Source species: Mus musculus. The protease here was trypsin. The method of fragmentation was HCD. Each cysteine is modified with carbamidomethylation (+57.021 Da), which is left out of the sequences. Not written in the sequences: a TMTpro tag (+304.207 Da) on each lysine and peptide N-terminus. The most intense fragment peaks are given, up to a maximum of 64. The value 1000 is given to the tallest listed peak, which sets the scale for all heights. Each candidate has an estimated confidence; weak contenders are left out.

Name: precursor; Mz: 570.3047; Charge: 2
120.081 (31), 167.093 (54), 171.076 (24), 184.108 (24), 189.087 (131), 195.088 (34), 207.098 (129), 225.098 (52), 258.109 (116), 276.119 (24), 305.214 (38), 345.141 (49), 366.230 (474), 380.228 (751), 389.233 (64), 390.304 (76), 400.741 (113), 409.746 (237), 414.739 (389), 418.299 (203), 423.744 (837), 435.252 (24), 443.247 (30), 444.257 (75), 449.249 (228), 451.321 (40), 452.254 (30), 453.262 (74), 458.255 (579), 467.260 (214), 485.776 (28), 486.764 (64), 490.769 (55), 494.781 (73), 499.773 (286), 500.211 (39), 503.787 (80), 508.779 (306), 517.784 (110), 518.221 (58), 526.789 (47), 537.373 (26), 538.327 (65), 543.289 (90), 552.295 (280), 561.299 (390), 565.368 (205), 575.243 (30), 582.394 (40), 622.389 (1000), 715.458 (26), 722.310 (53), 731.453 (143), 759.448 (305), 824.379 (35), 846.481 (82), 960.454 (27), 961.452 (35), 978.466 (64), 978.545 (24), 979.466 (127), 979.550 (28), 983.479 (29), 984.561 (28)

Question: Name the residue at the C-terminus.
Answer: S, serine.

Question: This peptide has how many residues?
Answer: Peptide length = 8 residues.

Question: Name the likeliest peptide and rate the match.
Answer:
1) LFGHSSTS: 0.99

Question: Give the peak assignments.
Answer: 120.081 Imm-F, 167.093 int GH-28, 189.087 y2-18, 195.088 int GH, 207.098 y2, 225.098 int HS, 276.119 y3-18, 305.214 whole tag, 380.228 b4^2, 390.304 a1, 414.739 b5-18^2, 418.299 b1, 423.744 b5^2, 458.255 b6-18^2, 467.260 b6^2, 500.211 y5-18, 508.779 b7-18^2, 517.784 b7^2, 518.221 y5, 537.373 a2, 561.299 prec-18^2, 565.368 b2, 575.243 y6, 622.389 b3, 722.310 y7, 731.453 a4, 759.448 b4, 846.481 b5

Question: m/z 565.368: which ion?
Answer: Ion: b2. m/z: 565.368. Corresponds to the first 2 residues (LF), charge 1+.

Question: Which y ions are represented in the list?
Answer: y2, y5, y6 and y7.